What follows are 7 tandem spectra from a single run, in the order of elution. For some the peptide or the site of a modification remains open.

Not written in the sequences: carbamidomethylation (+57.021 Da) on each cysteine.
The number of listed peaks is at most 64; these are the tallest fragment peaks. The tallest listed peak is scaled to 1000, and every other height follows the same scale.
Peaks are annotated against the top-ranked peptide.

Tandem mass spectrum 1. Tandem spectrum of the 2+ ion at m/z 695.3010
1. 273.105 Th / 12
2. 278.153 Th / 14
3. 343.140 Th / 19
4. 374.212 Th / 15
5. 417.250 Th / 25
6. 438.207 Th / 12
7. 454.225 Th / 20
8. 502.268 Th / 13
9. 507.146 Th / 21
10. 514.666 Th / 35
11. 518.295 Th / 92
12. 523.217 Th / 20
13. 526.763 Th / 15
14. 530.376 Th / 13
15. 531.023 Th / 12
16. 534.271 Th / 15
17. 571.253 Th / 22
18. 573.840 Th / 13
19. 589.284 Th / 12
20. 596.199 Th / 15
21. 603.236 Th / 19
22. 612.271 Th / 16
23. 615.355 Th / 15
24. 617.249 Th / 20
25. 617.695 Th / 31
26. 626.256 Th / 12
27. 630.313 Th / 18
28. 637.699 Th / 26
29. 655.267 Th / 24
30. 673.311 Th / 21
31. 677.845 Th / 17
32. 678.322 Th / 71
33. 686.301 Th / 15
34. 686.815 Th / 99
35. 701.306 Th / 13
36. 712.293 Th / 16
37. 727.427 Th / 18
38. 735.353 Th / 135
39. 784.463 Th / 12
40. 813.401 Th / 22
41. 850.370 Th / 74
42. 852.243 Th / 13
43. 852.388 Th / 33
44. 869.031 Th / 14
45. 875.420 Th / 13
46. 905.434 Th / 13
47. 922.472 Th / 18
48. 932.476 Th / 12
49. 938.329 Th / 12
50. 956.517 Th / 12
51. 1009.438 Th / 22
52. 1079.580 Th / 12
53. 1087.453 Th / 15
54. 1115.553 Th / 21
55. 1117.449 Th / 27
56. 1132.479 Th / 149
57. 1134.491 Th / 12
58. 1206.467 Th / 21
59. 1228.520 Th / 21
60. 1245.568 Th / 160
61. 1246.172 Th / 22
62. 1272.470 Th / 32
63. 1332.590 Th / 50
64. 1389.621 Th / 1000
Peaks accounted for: 417.250: y3; 518.295: y4; 678.322: y5; 735.353: y6; 850.370: y7; 1132.479: y10; 1245.568: y11; 1332.590: y12; 655.267: b7; 712.293: b8; 1228.520: y11-NH3; 523.217: b6-NH3; 686.301: parent-H2O(2+); 1389.621: parent
Leading candidate: GSIN[-17.0265]GQDGCTLER
Certainty: 25%
Runners-up: GSINGQ[-17.0265]DGCTLER, 15%
Same sequence; the site is what is uncertain.

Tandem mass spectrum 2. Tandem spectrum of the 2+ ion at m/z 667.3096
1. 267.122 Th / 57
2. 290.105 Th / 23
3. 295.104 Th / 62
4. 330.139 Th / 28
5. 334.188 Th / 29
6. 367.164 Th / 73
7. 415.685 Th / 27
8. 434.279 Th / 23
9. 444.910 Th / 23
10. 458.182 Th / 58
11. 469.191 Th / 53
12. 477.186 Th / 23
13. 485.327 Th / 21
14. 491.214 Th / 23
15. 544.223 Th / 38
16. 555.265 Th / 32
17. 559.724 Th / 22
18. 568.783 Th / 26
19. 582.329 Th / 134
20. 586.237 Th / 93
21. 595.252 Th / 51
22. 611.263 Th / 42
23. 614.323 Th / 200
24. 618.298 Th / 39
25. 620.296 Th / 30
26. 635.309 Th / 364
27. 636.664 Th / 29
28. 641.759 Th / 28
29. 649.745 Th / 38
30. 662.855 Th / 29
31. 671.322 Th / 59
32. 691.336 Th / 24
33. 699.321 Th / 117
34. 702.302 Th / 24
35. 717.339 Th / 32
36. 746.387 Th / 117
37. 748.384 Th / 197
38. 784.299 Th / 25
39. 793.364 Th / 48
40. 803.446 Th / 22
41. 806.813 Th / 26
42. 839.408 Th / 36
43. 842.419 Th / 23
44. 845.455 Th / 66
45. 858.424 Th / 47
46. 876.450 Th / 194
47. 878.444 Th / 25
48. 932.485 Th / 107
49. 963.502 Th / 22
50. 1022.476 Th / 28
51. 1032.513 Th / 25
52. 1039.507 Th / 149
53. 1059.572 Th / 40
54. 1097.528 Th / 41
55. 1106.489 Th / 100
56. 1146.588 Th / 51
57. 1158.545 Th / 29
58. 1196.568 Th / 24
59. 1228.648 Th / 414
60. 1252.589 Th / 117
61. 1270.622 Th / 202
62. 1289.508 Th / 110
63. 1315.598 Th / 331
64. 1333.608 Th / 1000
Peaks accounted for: 635.309: y6; 748.384: y7; 876.450: y8; 1039.507: y9; 458.182: b3; 586.237: b4; 699.321: b5; 858.424: y8-H2O; 1022.476: y9-NH3; 267.122: a2; 671.322: a5
Leading candidate: M[+15.9949]FYQLSQ[+0.9840]NASK
Certainty: 30%
Runners-up: M[+15.9949]FYQLSQN[+0.9840]ASK, 25%
Same sequence; the site is what is uncertain.

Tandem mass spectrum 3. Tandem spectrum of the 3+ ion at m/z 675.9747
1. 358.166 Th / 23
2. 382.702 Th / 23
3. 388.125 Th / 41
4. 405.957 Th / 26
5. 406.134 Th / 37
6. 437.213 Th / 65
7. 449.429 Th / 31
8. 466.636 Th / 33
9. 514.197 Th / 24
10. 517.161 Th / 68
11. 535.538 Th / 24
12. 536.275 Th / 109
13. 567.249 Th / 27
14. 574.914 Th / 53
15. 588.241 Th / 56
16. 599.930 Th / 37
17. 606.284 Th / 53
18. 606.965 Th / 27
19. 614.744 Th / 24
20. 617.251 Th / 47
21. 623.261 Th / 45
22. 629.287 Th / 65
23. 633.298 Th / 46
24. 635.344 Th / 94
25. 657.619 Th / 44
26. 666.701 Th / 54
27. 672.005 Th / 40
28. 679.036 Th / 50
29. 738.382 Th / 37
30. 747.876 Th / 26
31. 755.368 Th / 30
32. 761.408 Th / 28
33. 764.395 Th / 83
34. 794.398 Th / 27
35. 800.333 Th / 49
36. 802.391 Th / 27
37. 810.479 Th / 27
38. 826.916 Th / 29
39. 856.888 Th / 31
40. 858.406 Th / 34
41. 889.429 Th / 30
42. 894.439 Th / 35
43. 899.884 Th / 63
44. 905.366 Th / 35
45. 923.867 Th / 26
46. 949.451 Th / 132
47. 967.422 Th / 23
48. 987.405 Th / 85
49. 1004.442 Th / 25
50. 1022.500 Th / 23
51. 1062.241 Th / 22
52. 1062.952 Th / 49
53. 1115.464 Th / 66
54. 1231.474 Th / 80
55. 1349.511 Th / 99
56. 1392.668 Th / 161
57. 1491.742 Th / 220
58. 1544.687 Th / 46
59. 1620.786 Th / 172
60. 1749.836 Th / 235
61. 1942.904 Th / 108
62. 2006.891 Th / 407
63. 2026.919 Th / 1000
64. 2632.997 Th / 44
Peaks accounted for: 437.213: y3; 536.275: y4; 635.344: y5; 764.395: y6; 382.702: y6(2+); 1392.668: y11; 1491.742: y12; 1620.786: y13; 1749.836: y14; 406.134: b3; 1004.442: b8; 567.249: b9(2+); 802.391: y13-NH3(2+); 388.125: b3-H2O; 517.161: b4-H2O; 987.405: b8-NH3; 1115.464: b9-H2O; 623.261: b10-NH3(2+)
Leading candidate: EM[+15.9949]EEVNKQQ[+0.9840]EEVVFDR
Certainty: 50%
Runners-up: EM[+15.9949]EEVN[+0.9840]KQQEEVVFDR, 25%; EM[+15.9949]EEVNKQ[+0.9840]QEEVVFDR, 25%
Same sequence; the site is what is uncertain.

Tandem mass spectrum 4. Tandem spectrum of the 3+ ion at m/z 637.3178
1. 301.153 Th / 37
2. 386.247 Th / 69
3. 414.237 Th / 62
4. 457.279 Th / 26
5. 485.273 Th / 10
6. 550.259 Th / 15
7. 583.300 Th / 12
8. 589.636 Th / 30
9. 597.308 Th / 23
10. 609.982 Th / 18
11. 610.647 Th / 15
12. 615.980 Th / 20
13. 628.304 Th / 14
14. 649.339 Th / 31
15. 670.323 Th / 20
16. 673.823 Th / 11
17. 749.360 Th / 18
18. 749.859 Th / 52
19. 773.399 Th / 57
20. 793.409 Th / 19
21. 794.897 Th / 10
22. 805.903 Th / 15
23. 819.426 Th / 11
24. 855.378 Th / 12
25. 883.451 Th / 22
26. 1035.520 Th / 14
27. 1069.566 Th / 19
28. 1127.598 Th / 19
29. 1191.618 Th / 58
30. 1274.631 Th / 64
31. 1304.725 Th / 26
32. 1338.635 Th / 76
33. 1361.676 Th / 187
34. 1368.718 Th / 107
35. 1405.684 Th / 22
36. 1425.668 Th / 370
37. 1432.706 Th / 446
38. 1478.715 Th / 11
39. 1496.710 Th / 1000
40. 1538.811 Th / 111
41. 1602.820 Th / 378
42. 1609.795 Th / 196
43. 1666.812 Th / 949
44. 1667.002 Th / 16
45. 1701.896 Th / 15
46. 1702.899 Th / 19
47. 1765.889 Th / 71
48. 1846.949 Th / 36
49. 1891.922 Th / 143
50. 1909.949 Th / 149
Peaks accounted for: 1338.635: y11; 1425.668: y12; 1496.710: y13; 1609.795: y14; 1666.812: y15; 1765.889: y16; 883.451: y16(2+); 301.153: b4; 414.237: b5; 485.273: b6; 794.897: b16(2+); 1361.676: y12-CH4SO; 1432.706: y13-CH4SO; 1478.715: y13-H2O; 1602.820: y15-CH4SO; 1701.896: y16-CH4SO; 457.279: a6; 1909.949: parent; 1702.899: y16-CH4SO 13C
Leading candidate: SGVGIASMGVM[+31.9898]RPELAM[+15.9949]R
Certainty: 20%
Runners-up: SGVGIASM[+31.9898]GVMRPELAM[+15.9949]R, 10%; SGVGIASM[+31.9898]GVM[+15.9949]RPELAMR, 5%
Same sequence; the site is what is uncertain.

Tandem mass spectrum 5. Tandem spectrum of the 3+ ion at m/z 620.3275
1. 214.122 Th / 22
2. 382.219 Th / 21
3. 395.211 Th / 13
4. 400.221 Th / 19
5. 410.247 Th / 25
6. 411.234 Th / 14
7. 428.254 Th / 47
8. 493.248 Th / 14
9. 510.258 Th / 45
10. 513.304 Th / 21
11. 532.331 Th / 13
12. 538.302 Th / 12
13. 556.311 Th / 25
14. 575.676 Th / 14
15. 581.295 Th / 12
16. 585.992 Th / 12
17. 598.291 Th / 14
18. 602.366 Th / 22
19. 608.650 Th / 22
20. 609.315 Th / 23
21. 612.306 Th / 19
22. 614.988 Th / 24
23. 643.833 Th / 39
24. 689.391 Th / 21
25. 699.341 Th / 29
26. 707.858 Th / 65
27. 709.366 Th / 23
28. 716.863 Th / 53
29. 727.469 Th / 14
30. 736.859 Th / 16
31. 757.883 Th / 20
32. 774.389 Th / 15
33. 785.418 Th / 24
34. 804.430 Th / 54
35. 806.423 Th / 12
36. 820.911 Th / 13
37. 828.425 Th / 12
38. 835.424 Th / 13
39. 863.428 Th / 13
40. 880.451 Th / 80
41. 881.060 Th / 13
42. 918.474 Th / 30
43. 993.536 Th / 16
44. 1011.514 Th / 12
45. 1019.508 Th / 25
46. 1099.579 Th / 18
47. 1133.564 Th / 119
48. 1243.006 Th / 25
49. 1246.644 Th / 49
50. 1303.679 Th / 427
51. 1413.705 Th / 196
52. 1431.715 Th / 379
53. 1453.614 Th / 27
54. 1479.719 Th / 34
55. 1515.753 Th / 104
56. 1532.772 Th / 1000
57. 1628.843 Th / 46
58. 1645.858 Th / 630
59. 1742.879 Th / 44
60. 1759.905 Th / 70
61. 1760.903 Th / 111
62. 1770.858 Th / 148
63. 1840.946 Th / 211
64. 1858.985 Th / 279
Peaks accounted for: 602.366: y5; 689.391: y6; 804.430: y7; 918.474: y8; 1019.508: y9; 510.258: y9(2+); 1133.564: y10; 1246.644: y11; 1303.679: y12; 1431.715: y13; 1532.772: y14; 1645.858: y15; 1759.905: y16; 880.451: y16(2+); 214.122: b2; 428.254: b4; 556.311: b5; 643.833: y12-NH3(2+); 1413.705: y13-H2O; 707.858: y13-NH3(2+); 1515.753: y14-NH3; 757.883: y14-H2O(2+); 1628.843: y15-NH3; 1742.879: y16-NH3; 410.247: b4-H2O; 538.302: b5-H2O; 400.221: int ITQG; 1760.903: y16 13C
Leading candidate: VNITQGLNTNDSADLKR
Certainty: 99%
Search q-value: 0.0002

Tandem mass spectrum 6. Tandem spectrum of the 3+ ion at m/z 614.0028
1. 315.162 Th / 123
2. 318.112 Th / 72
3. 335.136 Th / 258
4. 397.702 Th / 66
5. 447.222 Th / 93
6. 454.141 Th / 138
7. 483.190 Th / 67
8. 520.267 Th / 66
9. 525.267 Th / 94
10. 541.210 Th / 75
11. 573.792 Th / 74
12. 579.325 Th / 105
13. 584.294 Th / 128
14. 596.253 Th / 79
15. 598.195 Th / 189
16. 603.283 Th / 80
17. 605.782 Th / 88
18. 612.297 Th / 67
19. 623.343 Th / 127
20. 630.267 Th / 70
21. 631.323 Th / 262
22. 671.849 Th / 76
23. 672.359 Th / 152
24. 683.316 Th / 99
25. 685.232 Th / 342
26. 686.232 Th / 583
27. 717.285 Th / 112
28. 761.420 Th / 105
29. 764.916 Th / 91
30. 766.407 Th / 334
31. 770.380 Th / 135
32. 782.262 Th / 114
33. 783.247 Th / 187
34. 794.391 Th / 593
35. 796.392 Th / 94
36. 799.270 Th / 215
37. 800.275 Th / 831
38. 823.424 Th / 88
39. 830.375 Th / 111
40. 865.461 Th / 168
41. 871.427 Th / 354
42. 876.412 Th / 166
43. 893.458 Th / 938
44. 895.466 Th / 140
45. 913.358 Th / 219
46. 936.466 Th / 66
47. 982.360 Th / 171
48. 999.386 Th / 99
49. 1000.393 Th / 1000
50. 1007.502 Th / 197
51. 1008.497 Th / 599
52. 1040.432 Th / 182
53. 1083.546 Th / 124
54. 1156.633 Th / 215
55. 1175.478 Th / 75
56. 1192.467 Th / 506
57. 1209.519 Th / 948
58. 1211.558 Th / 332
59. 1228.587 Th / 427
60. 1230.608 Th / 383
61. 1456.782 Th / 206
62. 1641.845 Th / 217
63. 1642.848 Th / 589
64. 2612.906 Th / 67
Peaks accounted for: 1156.633: y11; 671.849: y13(2+); 1641.845: y16; 315.162: y6-NH3(2+)
Leading candidate: VVDALGQ[+0.9840]PIDGKGQINSK
Certainty: 30%

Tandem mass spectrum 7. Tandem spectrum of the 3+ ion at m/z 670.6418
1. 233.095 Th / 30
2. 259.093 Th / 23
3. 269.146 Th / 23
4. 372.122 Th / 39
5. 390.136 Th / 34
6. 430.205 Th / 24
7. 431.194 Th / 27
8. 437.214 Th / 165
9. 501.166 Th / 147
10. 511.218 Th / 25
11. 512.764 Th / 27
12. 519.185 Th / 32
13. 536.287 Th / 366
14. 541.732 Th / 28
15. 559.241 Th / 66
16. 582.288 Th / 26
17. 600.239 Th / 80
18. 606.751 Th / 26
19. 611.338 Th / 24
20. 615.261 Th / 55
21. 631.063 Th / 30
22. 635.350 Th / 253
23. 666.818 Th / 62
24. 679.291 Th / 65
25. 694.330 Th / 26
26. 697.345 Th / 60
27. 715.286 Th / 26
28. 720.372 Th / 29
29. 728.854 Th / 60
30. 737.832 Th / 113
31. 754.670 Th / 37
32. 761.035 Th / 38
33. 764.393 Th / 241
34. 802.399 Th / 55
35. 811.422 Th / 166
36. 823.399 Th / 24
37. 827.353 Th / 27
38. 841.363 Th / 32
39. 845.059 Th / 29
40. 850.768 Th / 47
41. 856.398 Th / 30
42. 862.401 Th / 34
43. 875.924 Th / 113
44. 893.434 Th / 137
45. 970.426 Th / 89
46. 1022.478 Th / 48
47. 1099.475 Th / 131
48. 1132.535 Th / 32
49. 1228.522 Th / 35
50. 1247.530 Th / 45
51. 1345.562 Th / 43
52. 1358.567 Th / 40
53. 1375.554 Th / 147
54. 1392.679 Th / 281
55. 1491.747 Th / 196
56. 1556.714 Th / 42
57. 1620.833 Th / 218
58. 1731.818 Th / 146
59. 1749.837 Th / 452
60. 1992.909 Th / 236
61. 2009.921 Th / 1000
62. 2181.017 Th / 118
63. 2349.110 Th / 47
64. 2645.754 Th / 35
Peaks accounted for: 437.214: y3; 536.287: y4; 635.350: y5; 764.393: y6; 893.434: y7; 1022.478: y8; 1392.679: y11; 1491.747: y12; 1749.837: y14; 390.136: b3; 519.185: b4; 559.241: b9(2+); 1375.554: b11; 737.832: b12(2+); 1132.535: y9-H2O; 802.399: y13-NH3(2+); 1731.818: y14-H2O; 372.122: b3-H2O; 501.166: b4-H2O; 600.239: b5-H2O; 970.426: b8-H2O; 1099.475: b9-H2O; 1228.522: b10-H2O; 615.261: b10-NH3(2+); 1358.567: b11-NH3; 679.291: b11-H2O(2+); 233.095: a2; 2009.921: parent; 259.093: int EE
Leading candidate: EMEEVNKQQ[+0.9840]EEVVFDR
Certainty: 98%
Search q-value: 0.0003

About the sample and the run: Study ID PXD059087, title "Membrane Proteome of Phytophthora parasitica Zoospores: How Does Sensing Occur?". Biological source: Phytophthora nicotianae. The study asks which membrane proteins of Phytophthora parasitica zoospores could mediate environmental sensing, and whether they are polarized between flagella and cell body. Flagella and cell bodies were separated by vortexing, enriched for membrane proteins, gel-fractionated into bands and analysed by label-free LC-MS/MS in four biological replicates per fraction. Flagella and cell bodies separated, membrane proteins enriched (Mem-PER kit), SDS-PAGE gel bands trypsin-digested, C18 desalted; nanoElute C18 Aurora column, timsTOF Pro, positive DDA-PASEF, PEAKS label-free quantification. Recorded for this sample: material: zoospore flagella membrane fraction; time: zoospore stage; medium: V8 liquid medium, then 2% water agar for 7 days, zoospores released in water; extract: membrane-enriched (Mem-PER), SDS-PAGE gel band in-gel tryptic digest. The proteins underwent trypsin digestion. Spectrometer: timsTOF Pro.